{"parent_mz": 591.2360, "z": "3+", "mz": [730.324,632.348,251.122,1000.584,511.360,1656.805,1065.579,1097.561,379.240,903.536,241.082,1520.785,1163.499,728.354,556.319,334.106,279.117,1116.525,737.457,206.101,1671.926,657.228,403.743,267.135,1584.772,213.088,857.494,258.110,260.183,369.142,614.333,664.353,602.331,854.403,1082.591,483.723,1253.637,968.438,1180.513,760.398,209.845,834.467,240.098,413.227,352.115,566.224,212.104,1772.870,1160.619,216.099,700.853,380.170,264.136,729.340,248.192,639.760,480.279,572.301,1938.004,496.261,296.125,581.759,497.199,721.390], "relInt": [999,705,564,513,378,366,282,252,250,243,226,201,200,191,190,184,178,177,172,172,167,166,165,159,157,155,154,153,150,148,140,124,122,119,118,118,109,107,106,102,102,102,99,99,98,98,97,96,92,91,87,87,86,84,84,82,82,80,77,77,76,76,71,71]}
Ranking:
#1 MFTNPDNGS[+79.9663]PAM[+15.9949]THR - 90%
Modified residues: phosphorylation on S9 and oxidation on M12
Formula: C69H107N22O27PS2
Calculated mass: 1770.6855 Da
Mass error: +0.4 ppm
Intensity explained: 15%
Residues the ladder does not order: M1-F2, N4-S9, P10-M12, T13-R15
Annotated peaks:
| m/z | ion |
|---|---|
| 251.12 | a2 |
| 279.12 | b2 |
| 380.17 | b3 |
| 413.23 | y3 |
| 496.26 | y4-CH4SO |
| 664.35 | y6-CH4SO |
| 728.35 | y6 |
| 854.40 | y8-H3PO4 |
| 968.44 | y9-H3PO4 |
| 1180.51 | y11-H3PO4 |

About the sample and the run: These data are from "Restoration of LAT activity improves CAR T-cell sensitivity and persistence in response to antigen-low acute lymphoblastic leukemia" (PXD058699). Taxon: Homo sapiens. The peptides come from proteins digested with trypsin. The instrument used was Q Exactive HF-X. Note that fragments of known charge are reported as if singly charged.